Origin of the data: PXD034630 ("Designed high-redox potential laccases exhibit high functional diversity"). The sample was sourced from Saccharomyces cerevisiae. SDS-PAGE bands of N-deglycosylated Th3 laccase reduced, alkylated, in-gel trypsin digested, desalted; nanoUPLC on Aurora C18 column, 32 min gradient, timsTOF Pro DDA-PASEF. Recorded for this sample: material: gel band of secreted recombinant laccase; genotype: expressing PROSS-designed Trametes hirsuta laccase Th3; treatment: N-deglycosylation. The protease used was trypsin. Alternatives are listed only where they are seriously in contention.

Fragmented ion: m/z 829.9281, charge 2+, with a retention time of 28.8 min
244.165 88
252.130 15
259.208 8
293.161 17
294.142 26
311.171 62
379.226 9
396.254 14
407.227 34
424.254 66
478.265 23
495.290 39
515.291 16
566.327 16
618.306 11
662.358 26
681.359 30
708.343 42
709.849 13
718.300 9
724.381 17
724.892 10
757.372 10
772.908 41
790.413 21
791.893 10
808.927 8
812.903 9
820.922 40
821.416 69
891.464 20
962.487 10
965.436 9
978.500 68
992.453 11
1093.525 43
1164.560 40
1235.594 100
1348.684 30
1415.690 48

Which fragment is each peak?
244.165 is y2 +PK, 515.291 is y4 +RD, 662.358 is y5 +F, 790.413 is y6 +Q, 891.464 is y7 +T, 978.500 is y8 +S, 1093.525 is y9 +N(deam), 1164.560 is y10 +A, 1235.594 is y11 +A, 618.306 is y11²⁺, 1348.684 is y12 +L, 724.381 is y13²⁺ +V, 772.908 is y14²⁺ +P, 311.171 is b3 +NPV, 424.254 is b4 +L, 495.290 is b5 +A, 566.327 is b6 +A, 681.359 is b7 +N(deam), 1415.690 is b13, 708.343 is b13²⁺, 293.161 is b3-H2O, 294.142 is b3-NH3, 407.227 is b4-NH3, 478.265 is b5-NH3, 820.922 is prec-H2O²⁺, 821.416 is prec-NH3²⁺

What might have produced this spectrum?
NPVLAAN(deam)STQFRDPK
Estimated confidence: secure

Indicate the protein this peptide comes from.
Invertase 2 (SUC2, P00724), residues 159 to 173.

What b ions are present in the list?
b3, b4, b5, b6, b7 and b13.

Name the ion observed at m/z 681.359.
m/z 681.359: b7, the first 7 residues (NPVLAAN), charge 1+.

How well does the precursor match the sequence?
Expected m/z 829.9285; deviation -0.4 ppm.